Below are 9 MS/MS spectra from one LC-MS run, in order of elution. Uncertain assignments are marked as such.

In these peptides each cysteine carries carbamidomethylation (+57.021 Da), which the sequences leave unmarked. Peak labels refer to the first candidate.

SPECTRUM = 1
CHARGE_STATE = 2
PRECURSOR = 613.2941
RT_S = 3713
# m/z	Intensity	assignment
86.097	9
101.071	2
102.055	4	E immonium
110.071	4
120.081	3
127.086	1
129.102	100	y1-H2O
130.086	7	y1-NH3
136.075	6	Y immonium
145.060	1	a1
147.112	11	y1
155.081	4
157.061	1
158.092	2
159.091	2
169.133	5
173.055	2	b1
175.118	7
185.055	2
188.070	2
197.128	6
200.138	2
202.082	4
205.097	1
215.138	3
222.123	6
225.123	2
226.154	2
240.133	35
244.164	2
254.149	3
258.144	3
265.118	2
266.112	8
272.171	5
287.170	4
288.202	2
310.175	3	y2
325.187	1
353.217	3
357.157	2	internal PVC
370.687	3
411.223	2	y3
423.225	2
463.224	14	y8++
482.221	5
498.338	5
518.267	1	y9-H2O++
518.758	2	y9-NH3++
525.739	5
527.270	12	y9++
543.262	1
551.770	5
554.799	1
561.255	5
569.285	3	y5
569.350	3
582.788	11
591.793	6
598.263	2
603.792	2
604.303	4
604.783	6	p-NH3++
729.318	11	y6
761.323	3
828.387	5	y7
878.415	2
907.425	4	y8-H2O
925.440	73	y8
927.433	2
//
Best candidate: [+43.0058]-EKPVCGTTYK
Assignment confidence: 99%
Protein's organism: Homo sapiens

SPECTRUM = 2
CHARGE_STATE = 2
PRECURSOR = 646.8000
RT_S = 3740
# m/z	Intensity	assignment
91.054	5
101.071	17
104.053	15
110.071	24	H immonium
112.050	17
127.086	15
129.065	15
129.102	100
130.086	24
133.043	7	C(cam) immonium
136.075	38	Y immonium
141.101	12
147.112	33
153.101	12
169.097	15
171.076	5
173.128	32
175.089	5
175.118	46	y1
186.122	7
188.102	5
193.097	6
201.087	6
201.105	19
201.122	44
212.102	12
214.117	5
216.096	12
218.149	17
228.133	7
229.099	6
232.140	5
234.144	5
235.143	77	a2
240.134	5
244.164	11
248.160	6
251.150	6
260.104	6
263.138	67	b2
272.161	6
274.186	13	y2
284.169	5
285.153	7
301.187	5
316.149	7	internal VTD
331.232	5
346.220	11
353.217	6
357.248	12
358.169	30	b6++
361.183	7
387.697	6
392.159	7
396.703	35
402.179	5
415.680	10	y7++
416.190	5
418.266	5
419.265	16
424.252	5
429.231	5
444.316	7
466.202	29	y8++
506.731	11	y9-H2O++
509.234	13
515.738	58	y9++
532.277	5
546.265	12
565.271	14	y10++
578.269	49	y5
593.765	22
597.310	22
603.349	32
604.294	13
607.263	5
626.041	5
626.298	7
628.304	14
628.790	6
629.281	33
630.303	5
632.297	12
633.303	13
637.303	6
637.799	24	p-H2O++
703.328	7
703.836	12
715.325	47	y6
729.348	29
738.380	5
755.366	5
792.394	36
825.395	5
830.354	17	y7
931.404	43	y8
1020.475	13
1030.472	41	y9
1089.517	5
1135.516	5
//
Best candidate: YVVTDHGSCVR
Assignment confidence: 90%
Protein's organism: Homo sapiens

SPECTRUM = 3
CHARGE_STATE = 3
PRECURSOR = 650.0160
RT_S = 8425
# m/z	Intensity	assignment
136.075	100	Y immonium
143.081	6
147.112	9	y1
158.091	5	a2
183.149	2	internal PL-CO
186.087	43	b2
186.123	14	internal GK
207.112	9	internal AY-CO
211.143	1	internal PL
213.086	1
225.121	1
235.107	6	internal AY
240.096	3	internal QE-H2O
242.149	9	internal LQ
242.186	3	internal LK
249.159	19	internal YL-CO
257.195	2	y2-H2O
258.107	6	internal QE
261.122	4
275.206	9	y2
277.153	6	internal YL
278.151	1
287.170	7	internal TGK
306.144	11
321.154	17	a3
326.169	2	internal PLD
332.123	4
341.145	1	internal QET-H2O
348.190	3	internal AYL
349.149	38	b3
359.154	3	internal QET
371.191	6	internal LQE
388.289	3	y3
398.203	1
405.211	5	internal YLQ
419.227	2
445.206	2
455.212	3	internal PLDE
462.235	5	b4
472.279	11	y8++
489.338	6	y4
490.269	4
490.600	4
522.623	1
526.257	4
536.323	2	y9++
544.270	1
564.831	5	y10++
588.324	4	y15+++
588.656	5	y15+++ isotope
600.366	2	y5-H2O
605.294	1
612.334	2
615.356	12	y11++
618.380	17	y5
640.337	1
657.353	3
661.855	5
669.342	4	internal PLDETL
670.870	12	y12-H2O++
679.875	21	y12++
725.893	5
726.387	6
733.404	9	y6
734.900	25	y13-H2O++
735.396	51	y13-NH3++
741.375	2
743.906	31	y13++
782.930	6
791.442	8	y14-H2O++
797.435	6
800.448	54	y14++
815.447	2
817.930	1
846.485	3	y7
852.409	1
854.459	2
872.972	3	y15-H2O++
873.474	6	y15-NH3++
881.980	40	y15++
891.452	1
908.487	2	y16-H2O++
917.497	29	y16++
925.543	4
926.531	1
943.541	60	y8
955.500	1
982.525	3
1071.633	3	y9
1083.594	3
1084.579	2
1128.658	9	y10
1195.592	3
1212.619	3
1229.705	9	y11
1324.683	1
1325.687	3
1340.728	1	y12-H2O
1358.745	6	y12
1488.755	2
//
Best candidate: [+43.0058]-AAYLQETGKPLDETLKK
Assignment confidence: 99%
Protein's organism: Homo sapiens

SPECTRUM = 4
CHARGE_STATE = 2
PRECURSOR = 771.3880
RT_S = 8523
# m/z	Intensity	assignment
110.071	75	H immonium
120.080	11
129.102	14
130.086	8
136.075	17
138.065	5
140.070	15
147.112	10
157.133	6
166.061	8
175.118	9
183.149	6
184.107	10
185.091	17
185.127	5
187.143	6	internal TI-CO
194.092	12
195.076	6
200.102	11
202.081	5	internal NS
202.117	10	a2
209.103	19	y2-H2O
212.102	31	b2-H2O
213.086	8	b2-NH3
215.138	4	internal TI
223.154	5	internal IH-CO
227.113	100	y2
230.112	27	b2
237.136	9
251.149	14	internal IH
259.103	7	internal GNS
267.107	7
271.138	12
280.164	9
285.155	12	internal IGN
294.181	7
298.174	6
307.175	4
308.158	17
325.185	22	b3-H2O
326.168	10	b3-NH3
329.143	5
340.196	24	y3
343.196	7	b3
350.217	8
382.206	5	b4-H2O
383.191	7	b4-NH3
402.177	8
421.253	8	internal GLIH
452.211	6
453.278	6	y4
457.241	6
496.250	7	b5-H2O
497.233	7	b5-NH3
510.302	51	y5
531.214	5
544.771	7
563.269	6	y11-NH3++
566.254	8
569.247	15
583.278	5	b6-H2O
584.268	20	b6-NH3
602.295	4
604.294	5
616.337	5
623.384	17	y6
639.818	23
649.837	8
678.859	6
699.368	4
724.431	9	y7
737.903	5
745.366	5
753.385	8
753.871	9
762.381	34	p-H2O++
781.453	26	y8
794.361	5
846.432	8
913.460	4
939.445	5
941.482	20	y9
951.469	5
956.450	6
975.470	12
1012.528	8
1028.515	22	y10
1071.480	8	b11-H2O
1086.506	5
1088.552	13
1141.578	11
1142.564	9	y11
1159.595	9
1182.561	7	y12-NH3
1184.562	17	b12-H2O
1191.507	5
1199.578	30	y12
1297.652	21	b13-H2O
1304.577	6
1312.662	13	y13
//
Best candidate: QTIGNSCGTIGLIHA
Assignment confidence: 99%
Protein's organism: Homo sapiens

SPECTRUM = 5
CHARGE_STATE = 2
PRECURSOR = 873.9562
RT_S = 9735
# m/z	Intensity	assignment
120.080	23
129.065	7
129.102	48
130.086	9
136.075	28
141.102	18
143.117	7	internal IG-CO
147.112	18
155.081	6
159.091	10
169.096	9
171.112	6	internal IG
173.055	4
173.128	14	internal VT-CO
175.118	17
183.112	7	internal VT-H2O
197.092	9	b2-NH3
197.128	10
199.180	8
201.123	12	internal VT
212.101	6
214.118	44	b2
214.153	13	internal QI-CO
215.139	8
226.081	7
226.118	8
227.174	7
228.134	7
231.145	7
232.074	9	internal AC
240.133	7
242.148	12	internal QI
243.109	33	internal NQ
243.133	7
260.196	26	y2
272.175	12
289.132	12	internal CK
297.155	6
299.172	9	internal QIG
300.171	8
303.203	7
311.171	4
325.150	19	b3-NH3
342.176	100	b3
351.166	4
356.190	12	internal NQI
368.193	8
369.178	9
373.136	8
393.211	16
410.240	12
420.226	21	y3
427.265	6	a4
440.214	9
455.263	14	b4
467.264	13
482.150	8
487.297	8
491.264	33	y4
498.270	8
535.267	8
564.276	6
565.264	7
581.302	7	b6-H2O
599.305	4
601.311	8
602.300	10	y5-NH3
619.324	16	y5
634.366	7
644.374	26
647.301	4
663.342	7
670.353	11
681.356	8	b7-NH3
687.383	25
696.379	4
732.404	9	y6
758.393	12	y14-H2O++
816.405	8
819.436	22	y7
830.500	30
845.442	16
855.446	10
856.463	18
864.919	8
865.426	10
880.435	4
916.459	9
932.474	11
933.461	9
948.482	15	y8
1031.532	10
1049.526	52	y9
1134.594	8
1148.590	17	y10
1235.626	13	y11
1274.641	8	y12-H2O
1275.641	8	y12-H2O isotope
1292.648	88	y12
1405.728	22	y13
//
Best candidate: VNQIGSVTESLQACKL
Assignment confidence: 70%
Runners-up: VNQIGSVTESIQACKL (25%)

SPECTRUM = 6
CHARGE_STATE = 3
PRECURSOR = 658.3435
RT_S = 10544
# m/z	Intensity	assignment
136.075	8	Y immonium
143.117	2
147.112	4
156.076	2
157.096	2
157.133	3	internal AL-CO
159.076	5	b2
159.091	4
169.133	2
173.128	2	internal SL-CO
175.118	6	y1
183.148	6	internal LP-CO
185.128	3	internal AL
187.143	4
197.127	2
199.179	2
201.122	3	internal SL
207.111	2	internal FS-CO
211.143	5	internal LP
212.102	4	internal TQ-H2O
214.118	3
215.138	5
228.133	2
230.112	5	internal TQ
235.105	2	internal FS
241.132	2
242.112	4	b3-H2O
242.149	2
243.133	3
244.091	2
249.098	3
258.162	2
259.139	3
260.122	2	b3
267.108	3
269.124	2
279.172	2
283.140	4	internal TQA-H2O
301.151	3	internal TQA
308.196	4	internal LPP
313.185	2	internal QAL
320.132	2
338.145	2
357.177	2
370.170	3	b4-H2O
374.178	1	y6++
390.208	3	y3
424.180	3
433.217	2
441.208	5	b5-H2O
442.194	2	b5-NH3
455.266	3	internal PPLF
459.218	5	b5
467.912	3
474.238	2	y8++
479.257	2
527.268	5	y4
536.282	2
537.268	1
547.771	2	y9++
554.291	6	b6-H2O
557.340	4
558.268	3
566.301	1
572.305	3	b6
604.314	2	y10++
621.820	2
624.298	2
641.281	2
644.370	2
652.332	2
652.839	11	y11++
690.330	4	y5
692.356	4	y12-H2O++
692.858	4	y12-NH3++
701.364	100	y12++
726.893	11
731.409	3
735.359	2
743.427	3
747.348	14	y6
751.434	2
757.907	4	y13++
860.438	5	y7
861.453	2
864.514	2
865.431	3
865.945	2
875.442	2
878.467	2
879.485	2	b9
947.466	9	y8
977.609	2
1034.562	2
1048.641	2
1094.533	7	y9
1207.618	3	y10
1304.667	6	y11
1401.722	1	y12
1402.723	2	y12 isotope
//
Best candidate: TGTQALPPLFSLGYHQSR
Assignment confidence: 99%
Protein's organism: Homo sapiens

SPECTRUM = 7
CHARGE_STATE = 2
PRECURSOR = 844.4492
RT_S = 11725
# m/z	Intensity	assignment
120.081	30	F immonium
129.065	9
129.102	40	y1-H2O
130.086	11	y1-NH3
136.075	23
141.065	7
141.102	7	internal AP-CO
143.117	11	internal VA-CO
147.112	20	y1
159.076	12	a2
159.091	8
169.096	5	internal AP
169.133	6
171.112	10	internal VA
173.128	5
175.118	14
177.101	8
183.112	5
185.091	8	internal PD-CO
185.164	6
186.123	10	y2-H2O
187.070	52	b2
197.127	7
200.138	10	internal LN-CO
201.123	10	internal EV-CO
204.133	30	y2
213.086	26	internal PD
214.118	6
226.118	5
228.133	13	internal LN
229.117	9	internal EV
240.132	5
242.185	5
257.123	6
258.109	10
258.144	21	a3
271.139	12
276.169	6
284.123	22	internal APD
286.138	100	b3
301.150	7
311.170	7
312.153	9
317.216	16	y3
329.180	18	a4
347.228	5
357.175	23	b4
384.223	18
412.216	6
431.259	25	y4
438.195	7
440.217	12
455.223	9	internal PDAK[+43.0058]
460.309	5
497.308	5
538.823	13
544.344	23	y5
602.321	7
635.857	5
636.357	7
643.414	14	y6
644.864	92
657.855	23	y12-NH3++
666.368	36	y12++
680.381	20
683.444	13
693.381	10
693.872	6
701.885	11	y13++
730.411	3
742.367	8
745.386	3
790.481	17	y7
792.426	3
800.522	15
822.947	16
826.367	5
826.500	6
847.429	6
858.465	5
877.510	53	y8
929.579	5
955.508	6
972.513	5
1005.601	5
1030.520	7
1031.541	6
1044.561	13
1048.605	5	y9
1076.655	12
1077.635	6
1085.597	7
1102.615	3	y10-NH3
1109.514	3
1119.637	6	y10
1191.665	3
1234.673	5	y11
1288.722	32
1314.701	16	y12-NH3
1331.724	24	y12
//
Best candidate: GEVAPDAK[+43.0058]SFVLNLGK
Assignment confidence: 99%
Protein's organism: Homo sapiens

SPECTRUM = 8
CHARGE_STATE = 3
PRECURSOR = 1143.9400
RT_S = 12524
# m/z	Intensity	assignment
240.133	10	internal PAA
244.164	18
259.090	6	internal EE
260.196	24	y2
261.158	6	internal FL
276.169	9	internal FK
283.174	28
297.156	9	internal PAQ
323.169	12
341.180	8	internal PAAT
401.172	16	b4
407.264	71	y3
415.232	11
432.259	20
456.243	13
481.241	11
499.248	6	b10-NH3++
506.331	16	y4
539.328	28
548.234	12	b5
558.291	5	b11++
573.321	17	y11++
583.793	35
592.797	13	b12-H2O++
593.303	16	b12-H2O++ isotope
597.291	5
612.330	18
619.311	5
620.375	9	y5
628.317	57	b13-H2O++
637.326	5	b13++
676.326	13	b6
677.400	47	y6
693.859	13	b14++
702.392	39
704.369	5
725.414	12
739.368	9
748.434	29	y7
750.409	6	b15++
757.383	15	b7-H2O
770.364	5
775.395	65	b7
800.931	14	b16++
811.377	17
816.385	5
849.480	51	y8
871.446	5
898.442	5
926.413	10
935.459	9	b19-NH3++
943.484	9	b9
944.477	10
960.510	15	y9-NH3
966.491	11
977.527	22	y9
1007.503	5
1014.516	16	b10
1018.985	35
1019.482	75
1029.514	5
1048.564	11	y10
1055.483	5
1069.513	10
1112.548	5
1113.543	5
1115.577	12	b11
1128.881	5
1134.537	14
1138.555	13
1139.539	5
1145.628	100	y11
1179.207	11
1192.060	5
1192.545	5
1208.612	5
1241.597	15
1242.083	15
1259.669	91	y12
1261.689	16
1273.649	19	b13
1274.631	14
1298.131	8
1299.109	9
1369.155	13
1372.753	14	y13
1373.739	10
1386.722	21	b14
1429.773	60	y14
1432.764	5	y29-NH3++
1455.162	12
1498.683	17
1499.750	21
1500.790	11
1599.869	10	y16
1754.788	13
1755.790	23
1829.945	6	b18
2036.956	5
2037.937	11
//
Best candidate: AAEEFKVPAATSAIITNDGIGINPAQTAGNVFLK picked at isotope +1
Assignment confidence: 80%
Runners-up: AAEEFKVPAATSAIITN[+0.9840]DGIGINPAQTAGNVFLK (10%)
Protein's organism: Homo sapiens

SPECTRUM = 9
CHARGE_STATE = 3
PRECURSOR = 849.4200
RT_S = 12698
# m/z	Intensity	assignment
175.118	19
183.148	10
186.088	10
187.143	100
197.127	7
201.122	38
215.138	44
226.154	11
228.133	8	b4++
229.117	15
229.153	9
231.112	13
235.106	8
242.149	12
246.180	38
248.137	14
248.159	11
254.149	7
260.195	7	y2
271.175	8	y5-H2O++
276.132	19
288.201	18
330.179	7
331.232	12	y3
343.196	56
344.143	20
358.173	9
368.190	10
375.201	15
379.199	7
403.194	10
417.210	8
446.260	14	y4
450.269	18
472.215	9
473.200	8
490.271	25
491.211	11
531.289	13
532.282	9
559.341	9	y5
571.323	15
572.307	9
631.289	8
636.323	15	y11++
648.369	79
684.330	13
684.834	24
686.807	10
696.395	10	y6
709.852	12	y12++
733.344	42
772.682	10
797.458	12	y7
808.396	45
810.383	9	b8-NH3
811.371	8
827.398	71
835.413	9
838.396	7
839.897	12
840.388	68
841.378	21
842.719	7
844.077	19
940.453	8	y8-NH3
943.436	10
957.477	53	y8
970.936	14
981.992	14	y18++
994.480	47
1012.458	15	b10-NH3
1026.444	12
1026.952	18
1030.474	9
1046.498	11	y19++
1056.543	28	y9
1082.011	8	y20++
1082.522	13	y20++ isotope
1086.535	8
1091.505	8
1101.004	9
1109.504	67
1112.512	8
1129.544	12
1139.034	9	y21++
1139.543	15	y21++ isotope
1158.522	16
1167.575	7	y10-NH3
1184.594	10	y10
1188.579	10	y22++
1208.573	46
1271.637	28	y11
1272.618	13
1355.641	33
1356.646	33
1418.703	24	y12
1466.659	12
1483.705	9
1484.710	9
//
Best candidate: [+42.0106]-KVNAEGSVDSVFSQVCTHLDALK
Assignment confidence: 99%
Protein's organism: Homo sapiens

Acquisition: Species: Homo sapiens. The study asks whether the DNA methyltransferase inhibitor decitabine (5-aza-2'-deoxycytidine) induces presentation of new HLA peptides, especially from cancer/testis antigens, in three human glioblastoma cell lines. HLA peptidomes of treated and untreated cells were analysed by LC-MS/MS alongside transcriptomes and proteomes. Experimental condition: material: glioblastoma cell line cells. For these spectra the fragmentation method was HCD.